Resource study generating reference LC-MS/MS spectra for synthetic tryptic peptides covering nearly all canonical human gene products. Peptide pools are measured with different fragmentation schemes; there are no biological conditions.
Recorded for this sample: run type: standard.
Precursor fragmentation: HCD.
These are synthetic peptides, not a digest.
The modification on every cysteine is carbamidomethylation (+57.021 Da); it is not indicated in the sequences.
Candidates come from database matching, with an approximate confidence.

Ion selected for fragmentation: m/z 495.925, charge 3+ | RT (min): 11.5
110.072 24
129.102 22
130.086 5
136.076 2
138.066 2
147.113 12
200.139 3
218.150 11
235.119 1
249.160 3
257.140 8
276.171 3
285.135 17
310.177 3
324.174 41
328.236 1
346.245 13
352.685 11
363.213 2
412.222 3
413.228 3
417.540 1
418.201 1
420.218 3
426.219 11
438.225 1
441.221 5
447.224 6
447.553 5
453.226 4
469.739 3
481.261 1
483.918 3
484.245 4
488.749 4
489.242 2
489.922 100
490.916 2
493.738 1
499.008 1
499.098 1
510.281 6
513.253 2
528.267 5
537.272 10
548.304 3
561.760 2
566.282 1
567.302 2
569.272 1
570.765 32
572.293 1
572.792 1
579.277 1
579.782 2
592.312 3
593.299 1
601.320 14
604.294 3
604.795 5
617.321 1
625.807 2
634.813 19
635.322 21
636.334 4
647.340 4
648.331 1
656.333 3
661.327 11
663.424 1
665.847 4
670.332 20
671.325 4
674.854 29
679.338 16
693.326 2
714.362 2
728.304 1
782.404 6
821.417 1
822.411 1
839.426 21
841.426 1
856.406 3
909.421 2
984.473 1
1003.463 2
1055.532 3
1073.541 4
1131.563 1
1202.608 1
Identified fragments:
147.113 y_1
218.150 y_2
346.245 y_3
548.304 y_5
782.404 y_7
839.426 y_8
420.218 y_8^2
488.749 y_9^2
1073.541 y_10
537.272 y_10^2
601.320 y_11^2
674.854 y_12^2
285.135 b_2
413.228 b_3
510.281 b_4
647.340 b_5
324.174 b_5^2
352.685 b_6^2
426.219 b_7^2
469.739 b_8^2
513.253 b_9^2
570.765 b_10^2
634.813 b_11^2
670.332 b_12^2
129.102 y_1-H2O
130.086 y_1-NH3
200.139 y_2-H2O
328.236 y_3-H2O
617.321 y_6-H2O
821.417 y_8-H2O
1055.532 y_10-H2O
528.267 y_10-H2O^2
592.312 y_11-H2O^2
665.847 y_12-H2O^2
561.760 b_10-H2O^2
625.807 b_11-H2O^2
661.327 b_12-H2O^2
257.140 a_2
489.922 precursor-H2O^3
235.119 internal PH
276.171 internal FK
363.213 internal KPH
110.072 immonium H
Best candidate: HFKPHGFSSDKAK
Match confidence: almost certain, 99%
Also possible: n/a
Chemical formula: C68H100N20O18 | Explained intensity: 78% | Bond coverage: 12 of 12 | Residues the ladder does not order: none